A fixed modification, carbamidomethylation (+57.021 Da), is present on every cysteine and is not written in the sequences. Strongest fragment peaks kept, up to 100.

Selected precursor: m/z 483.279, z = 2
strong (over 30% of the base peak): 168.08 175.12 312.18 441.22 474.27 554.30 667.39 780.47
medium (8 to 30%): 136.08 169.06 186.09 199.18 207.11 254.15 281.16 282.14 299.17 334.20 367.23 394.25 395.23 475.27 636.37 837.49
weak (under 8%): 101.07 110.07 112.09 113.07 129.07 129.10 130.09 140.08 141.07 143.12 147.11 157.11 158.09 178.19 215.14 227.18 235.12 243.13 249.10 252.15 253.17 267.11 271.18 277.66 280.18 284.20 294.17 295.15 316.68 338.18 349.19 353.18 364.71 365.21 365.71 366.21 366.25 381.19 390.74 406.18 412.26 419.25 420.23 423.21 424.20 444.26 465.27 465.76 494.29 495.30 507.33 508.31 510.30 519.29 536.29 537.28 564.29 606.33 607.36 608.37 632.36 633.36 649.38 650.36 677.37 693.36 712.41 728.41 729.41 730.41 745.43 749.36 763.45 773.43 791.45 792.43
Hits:
  QGILLEHR, 0.99
Modifications: none
Monoisotopic mass: 964.5454 Da
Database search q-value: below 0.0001
Organism: Homo sapiens
Neutral mass: 964.543 Da
Assigned peaks: [(554.30, "y4"), (667.39, "y5"), (474.27, "parent-H2O 2+"), (312.18, "y2"), (441.22, "y3"), (175.12, "y1"), (168.08, "b2-H2O"), (780.47, "y6"), (299.17, "b3"), (186.09, "b2"), (837.49, "y7"), (395.23, "b4-NH3"), (334.20, "y5 2+"), (281.16, "b3-H2O"), (282.14, "b3-NH3"), (636.37, "b6-H2O"), (169.06, "b2-NH3"), (394.25, "b4-H2O"), (199.18, "internal IL-CO"), (101.07, "a1"), (277.66, "y4 2+"), (423.21, "y3-H2O"), (158.09, "a2"), (110.07, "imm. H"), (295.15, "y2-NH3"), (537.28, "y4-NH3"), (227.18, "internal IL"), (507.33, "b5-H2O"), (650.36, "y5-NH3"), (773.43, "b7-H2O"), (412.26, "b4"), (271.18, "a3"), (508.31, "b5-NH3"), (419.25, "y7 2+"), (390.74, "y6 2+"), (536.29, "y4-H2O"), (763.45, "y6-NH3"), (267.11, "internal EH"), (243.13, "internal LE"), (294.17, "y2-H2O"), (649.38, "y5-H2O"), (249.10, "internal EH-H2O"), (284.20, "internal GIL"), (157.11, "y1-H2O"), (215.14, "internal LE-CO"), (112.09, "imm. R-NH3")]

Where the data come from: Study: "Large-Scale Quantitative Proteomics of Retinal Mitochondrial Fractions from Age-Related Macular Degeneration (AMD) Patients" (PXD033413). This one is from Homo sapiens. Conditions of this sample: material: retinal pigment epithelium, organelle-enriched fraction; clinical group: no AMD (Minnesota Grading System stage 1). The digesting enzyme was trypsin. The spectra were recorded on Orbitrap Fusion Lumos.